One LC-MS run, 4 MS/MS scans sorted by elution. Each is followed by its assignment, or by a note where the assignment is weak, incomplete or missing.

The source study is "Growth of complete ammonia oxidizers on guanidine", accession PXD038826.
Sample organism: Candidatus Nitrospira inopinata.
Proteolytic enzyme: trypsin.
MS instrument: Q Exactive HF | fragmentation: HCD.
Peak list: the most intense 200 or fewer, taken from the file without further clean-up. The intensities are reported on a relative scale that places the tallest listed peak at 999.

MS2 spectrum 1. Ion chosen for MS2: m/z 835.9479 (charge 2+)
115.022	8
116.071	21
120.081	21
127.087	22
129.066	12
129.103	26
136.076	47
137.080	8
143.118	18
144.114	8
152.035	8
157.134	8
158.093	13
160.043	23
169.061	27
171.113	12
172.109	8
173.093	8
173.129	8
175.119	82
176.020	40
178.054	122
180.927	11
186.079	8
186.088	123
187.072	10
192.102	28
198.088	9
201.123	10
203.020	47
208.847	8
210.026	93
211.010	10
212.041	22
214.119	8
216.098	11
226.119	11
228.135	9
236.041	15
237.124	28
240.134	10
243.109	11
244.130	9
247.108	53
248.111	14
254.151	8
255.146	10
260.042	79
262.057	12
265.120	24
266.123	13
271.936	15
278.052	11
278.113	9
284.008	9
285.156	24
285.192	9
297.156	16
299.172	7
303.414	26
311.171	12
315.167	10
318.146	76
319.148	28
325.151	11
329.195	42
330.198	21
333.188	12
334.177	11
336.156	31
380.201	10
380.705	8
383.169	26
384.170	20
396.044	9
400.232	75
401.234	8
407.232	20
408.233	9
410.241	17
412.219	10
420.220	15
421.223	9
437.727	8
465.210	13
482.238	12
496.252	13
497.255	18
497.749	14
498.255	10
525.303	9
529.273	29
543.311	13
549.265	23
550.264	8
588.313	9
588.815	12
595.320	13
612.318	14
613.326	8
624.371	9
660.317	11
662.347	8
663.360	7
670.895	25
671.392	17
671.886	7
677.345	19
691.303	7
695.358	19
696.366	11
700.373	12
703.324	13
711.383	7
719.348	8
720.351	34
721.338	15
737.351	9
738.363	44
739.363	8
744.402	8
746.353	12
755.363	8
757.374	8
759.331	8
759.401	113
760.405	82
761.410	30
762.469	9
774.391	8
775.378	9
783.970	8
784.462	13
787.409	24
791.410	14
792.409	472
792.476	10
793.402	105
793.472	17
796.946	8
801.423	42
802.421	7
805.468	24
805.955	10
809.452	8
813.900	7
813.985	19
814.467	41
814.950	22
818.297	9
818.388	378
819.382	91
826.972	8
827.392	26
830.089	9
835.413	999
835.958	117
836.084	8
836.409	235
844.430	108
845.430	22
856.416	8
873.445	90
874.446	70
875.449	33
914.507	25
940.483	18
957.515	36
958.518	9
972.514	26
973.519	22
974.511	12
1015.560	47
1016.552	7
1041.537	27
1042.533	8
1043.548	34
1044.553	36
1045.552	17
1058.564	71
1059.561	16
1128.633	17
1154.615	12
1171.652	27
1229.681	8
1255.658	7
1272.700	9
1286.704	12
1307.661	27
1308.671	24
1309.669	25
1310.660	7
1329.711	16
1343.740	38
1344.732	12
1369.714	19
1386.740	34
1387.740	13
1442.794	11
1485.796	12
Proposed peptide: GQVGGTLTLGSK[Carbamyl]EPQR
Reliability: 90%
Modified residues: carbamylation on K12 | Elemental formula: C69H119N23O25 | Calculated monoisotopic mass: 1669.8747 Da | Protein: histidine kinase (NITINOP_0351, A0A0S4KNI2)
Annotated peaks: 158.093: a2; 169.061: b2-17; 175.119: y1; 186.088: b2; 198.088: int(GGT-18); 214.119: int(VGG); 216.098: int(GGT); 285.156: b3; 315.167: int(VGGT); 325.151: b4-17; 400.232: y3; 401.234: y3 iso1; 482.238: b6-18; 529.273: y4; 595.320: b7-18; 700.373: y5; 787.409: y6; 809.452: b9-18; 844.430: y7; 845.430: y7 iso1; 940.483: y8-17; 957.515: y8; 958.518: y8 iso1; 1041.537: y9-17; 1042.533: y9-17 iso1; 1058.564: y9; 1059.561: y9 iso1; 1154.615: y10-17; 1171.652: y10; 1255.658: y11-17; 1272.700: y11; 1329.711: y12; 1369.714: y13-17; 1386.740: y13; 1387.740: y13 iso1; 1485.796: y14

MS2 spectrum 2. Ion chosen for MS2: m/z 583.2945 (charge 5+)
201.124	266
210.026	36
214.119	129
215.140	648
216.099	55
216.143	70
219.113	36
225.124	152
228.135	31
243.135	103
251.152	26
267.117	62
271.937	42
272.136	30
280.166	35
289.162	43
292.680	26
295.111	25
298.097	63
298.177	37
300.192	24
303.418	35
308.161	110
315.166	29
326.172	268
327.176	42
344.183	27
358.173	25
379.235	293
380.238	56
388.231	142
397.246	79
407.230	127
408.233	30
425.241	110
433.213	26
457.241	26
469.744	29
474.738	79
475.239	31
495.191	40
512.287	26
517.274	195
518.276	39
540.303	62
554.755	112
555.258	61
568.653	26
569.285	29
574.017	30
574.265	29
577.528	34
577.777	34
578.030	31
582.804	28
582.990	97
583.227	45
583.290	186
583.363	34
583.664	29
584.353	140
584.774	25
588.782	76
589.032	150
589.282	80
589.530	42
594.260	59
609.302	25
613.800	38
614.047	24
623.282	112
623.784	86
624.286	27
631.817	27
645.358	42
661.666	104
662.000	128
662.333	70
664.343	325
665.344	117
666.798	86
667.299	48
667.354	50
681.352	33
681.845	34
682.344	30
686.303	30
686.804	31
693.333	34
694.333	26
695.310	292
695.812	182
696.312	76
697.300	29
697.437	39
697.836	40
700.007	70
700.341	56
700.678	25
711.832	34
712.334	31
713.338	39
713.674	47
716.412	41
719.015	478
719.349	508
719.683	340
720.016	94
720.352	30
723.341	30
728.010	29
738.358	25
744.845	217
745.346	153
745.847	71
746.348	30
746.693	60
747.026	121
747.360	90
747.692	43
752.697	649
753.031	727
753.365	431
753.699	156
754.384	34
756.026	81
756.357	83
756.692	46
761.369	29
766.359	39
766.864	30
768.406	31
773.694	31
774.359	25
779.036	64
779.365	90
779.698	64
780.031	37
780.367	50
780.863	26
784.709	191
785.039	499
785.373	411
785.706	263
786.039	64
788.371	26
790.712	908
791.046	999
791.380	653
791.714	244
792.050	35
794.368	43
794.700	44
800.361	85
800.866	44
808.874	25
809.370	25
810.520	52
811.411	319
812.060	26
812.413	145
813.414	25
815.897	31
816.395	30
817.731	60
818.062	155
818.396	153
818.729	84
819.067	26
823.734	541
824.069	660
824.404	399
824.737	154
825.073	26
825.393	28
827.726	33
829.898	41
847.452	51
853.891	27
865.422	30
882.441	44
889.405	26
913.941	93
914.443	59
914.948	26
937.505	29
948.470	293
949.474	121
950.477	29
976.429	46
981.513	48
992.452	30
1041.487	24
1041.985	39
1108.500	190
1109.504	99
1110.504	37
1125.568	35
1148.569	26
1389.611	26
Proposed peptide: ELTVVNTGDRPIQVGSHC[Carbamidomethyl]HFFEVNR picked at isotope +1
Reliability: 99%
Modified residues: carbamidomethylation on C18 | Elemental formula: C126H195N39O39S | Calculated monoisotopic mass: 2910.4195 Da | Protein: Urease subunit beta (ureB, A0A0S4KYM1)
Annotated peaks: 201.124: int(TV); 214.119: int(VN); 215.140: a2; 216.099: int(NT); 216.143: a2 iso1; 225.124: b2-18; 228.135: int(QV); 243.135: b2; 272.136: y2-17; 289.162: y2; 298.097: int(HC[Carbamidomethyl]); 300.192: int(TVV); 315.166: int(VNT); 326.172: b3-18; 327.176: b3-18 iso1; 344.183: b3; 388.231: y3; 425.241: b4-18; 474.738: y7^2; 475.239: y7^2 iso1; 517.274: y4; 518.276: y4 iso1; 554.755: y8^2; 555.258: y8^2 iso1; 623.282: y9^2; 623.784: y9^2 iso1; 624.286: y9^2 iso2; 661.666: y16^3; 662.000: y16^3 iso1; 662.333: y16^3 iso2; 664.343: y5; 665.344: y5 iso1; 666.798: y10^2; 667.299: y10^2 iso1; 686.303: y11-18^2; 686.804: y11-17^2; 695.310: y11^2; 695.812: y11^2 iso1; 696.312: y11^2 iso2; 700.007: y17^3; 700.341: y17^3 iso1; 700.678: y17^3 iso2; 719.015: y18^3; 719.349: y18^3 iso1; 719.683: y18^3 iso2; 720.016: y18^3 iso3; 744.845: y12^2; 745.346: y12^2 iso1; 745.847: y12^2 iso2; 746.348: y12^2 iso3; 752.697: y19^3; 753.031: y19^3 iso1; 753.365: y19^3 iso2; 753.699: y19^3 iso3; 790.712: y20^3; 791.046: y20^3 iso1; 791.380: y20^3 iso2; 791.714: y20^3 iso3; 800.361: y13-17^2; 800.866: y13-17^2 iso1; 808.874: y13^2; 809.370: y13^2 iso1; 811.411: y6; 812.413: y6 iso1; 813.414: y6 iso2; 823.734: y21^3; 824.069: y21^3 iso1; 824.404: y21^3 iso2; 824.737: y21^3 iso3; 865.422: y14^2; 913.941: y15^2; 914.443: y15^2 iso1; 914.948: y15^2 iso2; 948.470: y7; 949.474: y7 iso1; 950.477: y7 iso2; 1108.500: y8; 1109.504: y8 iso1; 1110.504: y8 iso2; 1389.611: y11

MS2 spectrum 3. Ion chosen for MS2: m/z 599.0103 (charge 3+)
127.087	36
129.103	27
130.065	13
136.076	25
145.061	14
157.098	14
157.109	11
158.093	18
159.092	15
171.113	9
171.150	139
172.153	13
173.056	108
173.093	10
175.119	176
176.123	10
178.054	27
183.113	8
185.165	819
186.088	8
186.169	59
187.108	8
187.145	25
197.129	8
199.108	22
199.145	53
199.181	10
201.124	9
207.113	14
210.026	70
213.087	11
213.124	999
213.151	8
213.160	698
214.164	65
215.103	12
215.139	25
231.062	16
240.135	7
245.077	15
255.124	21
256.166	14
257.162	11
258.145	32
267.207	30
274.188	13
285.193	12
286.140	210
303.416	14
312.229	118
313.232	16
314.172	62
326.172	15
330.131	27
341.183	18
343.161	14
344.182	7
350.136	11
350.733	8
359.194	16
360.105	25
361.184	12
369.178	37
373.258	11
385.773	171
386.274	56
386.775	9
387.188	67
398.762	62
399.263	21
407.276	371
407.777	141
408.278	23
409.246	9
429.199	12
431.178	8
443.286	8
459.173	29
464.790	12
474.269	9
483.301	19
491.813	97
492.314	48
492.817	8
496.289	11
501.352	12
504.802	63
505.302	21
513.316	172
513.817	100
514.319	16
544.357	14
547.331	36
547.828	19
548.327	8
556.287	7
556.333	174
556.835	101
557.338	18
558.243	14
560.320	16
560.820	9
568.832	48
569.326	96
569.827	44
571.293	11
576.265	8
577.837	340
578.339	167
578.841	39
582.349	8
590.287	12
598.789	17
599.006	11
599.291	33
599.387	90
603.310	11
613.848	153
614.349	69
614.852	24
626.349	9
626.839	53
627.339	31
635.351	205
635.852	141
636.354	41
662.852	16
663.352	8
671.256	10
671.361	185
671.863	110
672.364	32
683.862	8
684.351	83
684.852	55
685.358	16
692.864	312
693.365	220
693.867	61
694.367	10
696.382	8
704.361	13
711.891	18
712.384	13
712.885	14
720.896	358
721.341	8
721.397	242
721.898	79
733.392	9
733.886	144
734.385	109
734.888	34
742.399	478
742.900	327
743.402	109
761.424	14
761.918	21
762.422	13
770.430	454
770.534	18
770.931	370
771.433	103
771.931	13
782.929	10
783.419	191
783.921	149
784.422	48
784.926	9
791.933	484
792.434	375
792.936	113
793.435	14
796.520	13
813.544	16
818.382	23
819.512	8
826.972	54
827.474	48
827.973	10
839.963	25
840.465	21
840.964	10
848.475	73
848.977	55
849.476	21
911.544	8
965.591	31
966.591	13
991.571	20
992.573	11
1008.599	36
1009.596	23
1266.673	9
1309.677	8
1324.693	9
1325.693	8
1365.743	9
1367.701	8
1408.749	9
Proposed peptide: VLVVDDEPDIRK[Carbamyl]VVR
Reliability: 85%
Modified residues: carbamylation on K12 | Elemental formula: C78H135N23O25 | Calculated monoisotopic mass: 1793.9999 Da | Protein: Putative Response regulator, CheY-like (NITINOP_1548, A0A0S4KVV2)
Annotated peaks: 157.109: y1-18; 158.093: y1-17; 171.150: int(VV-28); 172.153: int(VV-28) iso1; 175.119: y1; 176.123: y1 iso1; 185.165: a2; 186.169: a2 iso1; 187.108: int(VD-28); 199.145: int(VV); 213.087: int(PD); 213.160: b2; 214.164: b2 iso1; 215.103: int(VD); 231.062: int(DD); 245.077: int(DE); 257.162: y2-17; 274.188: y2; 312.229: b3; 313.232: b3 iso1; 314.172: int(VVD); 326.172: int(PDI); 330.131: int(VDD); 350.733: y5^2; 360.105: int(DDE); 373.258: y3; 398.762: y6-17^2; 399.263: y6-17^2 iso1; 407.276: y6^2; 407.777: y6^2 iso1; 408.278: y6^2 iso2; 429.199: int(VVDD); 459.173: int(VDDE); 464.790: y7^2; 504.802: y8-17^2; 505.302: y8-17^2 iso1; 513.316: y8^2; 513.817: y8^2 iso1; 514.319: y8^2 iso2; 544.357: y4; 568.832: y9-18^2; 569.326: y9-17^2; 569.827: y9-17^2 iso1; 577.837: y9^2; 578.339: y9^2 iso1; 578.841: y9^2 iso2; 599.006: prec^3; 626.349: y10-18^2; 626.839: y10-17^2; 627.339: y10-17^2 iso1; 635.351: y10^2; 635.852: y10^2 iso1; 636.354: y10^2 iso2; 683.862: y11-18^2; 684.351: y11-17^2; 684.852: y11-17^2 iso1; 685.358: y11-17^2 iso2; 692.864: y11^2; 693.365: y11^2 iso1; 693.867: y11^2 iso2; 694.367: y11^2 iso3; 711.891: b12^2; 733.392: y12-18^2; 733.886: y12-17^2; 734.385: y12-17^2 iso1; 734.888: y12-17^2 iso2; 742.399: y12^2; 742.900: y12^2 iso1; 743.402: y12^2 iso2; 761.424: b13^2; 782.929: y13-18^2; 783.419: y13-17^2; 783.921: y13-17^2 iso1; 784.422: y13-17^2 iso2; 784.926: y13-17^2 iso3; 791.933: y13^2; 792.434: y13^2 iso1; 792.936: y13^2 iso2; 793.435: y13^2 iso3; 796.520: y6-17; 813.544: y6; 839.963: y14-17^2; 840.465: y14-17^2 iso1; 840.964: y14-17^2 iso2; 848.475: y14^2; 848.977: y14^2 iso1; 849.476: y14^2 iso2; 911.544: y7-17; 1008.599: y8-17; 1009.596: y8-17 iso1; 1367.701: y11-17

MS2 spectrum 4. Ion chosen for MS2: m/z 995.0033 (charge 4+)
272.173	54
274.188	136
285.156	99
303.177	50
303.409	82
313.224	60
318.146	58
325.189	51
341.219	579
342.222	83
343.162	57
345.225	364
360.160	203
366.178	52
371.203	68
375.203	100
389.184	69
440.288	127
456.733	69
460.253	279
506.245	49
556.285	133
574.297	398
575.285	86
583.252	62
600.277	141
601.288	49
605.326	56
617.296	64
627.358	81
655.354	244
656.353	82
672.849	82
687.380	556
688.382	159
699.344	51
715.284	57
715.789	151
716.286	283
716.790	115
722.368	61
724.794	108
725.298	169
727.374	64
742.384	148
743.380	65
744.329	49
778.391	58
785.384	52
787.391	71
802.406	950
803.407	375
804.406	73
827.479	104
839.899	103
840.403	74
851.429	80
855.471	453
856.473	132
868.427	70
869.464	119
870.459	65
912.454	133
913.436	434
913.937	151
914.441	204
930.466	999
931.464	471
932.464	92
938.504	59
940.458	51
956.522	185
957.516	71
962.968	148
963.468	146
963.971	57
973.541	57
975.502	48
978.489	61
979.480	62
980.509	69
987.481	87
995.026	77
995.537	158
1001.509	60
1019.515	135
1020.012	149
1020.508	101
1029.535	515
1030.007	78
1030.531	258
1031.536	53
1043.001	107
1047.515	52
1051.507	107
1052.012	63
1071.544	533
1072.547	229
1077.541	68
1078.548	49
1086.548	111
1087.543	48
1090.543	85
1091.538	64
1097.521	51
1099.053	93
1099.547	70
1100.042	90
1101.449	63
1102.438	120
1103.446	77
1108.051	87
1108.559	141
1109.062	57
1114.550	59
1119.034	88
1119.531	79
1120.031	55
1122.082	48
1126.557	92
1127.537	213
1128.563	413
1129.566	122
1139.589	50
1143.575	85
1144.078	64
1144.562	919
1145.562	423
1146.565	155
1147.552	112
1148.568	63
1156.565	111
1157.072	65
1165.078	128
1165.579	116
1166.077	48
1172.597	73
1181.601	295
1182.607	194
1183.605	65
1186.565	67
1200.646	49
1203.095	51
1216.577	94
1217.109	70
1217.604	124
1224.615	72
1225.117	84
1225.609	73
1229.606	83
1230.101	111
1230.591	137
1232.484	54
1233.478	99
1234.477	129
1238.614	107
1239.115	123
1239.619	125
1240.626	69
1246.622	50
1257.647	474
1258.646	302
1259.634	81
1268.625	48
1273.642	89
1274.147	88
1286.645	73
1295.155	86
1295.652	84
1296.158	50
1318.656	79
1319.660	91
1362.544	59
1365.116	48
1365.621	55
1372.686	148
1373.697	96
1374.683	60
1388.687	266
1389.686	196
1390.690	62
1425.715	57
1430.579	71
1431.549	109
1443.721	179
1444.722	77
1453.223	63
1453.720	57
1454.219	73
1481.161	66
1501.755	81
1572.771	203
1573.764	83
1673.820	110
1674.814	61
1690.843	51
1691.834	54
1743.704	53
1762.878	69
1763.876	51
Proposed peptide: VRNGQVSITDGPFAE[Carboxy]TKEQLGGFLMLDVQDLNDAVR
Reliability: 55%
Also possible: VRNGQVSITDGPFAETKE[Carboxy]QLGGFLMLDVQDLNDAVR - 20%
Annotated peaks for the leading candidate: 274.188: y2; 285.156: int(GQV); 343.162: int(DVQ); 345.225: y3; 360.160: int(MLD); 371.203: b7^2; 375.203: int(LGGF); 456.733: y8-18^2; 460.253: y4; 556.285: y5-18; 574.297: y5; 687.380: y6; 688.382: y6 iso1; 742.384: y13-18^2; 785.384: y7-17; 802.406: y7; 803.407: y7 iso1; 804.406: y7 iso2; 912.454: y8-18; 913.436: y8-17; 914.441: y8-17 iso1; 930.466: y8; 931.464: y8 iso1; 932.464: y8 iso2; 987.481: b18^2; 1029.535: y9; 1030.531: y9 iso1; 1031.536: y9 iso2; 1043.001: b19-17^2; 1051.507: b19^2; 1052.012: b19^2 iso1; 1099.053: b20-18^2; 1099.547: b20-18^2 iso1; 1100.042: b20-18^2 iso2; 1108.051: b20^2; 1108.559: b20^2 iso1; 1109.062: b20^2 iso2; 1122.082: y20-18^2; 1126.557: y10-18; 1127.537: y10-17; 1144.562: y10; 1145.562: y10 iso1; 1146.565: y10 iso2; 1156.565: b22-17^2; 1157.072: b22-17^2 iso1; 1165.078: b22^2; 1165.579: b22^2 iso1; 1166.077: b22^2 iso2; 1172.597: y21-18^2; 1181.601: y21^2; 1229.606: b23-18^2; 1230.101: b23-18^2 iso1; 1238.614: b23^2; 1239.115: b23^2 iso1; 1239.619: b23^2 iso2; 1257.647: y11; 1258.646: y11 iso1; 1286.645: b24-17^2; 1295.155: b24^2; 1295.652: b24^2 iso1; 1296.158: b24^2 iso2; 1388.687: y12; 1389.686: y12 iso1; 1390.690: y12 iso2; 1425.715: y25^2; 1762.878: y16; 1763.876: y16 iso1